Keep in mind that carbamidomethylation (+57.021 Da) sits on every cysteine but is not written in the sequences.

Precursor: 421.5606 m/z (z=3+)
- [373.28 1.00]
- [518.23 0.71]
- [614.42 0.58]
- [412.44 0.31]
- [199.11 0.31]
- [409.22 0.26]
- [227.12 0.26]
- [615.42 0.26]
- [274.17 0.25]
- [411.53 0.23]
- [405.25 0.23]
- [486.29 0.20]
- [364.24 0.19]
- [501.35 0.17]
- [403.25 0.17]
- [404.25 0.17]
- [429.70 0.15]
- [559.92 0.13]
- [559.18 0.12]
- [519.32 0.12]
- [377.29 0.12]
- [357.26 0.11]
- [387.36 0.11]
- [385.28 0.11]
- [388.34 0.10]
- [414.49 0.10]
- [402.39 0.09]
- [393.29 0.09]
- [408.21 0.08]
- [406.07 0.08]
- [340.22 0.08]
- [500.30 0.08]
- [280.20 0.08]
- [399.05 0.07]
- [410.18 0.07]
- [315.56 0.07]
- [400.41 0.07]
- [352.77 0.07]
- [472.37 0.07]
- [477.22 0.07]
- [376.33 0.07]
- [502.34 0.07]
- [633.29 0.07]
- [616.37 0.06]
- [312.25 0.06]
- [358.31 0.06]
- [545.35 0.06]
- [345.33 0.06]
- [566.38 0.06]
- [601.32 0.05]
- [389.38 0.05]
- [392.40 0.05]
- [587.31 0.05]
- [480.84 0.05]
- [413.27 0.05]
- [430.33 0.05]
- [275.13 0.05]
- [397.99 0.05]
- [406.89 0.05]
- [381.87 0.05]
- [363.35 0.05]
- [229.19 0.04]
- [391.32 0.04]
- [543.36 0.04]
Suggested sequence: GSFLIDAN[+0.9840]GIVR, 95%
Error: -5.3 ppm | Bond coverage: 7 of 11 | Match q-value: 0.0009 | Stretches of unproven order: G1-S2, F3-L4, N8-G9, V11-R12
Peaks accounted for: 274.17: y_2, 373.28: y_7++, 387.36: y_3, 405.25: b_4, 406.07: b_4 isotope, 429.70: y_8++ or b_9-H2O++, 486.29: y_9++ or b_10-H2O++, 518.23: b_5, 519.32: b_5 isotope, 559.18: y_5, 559.92: y_10++, 633.29: b_6

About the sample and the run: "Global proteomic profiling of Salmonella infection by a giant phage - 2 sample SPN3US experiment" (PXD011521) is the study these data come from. Proteins were cut into peptides with trypsin. These spectra were measured on LTQ Orbitrap Velos. Fragment masses are of low resolution, good to about 0.5 m/z.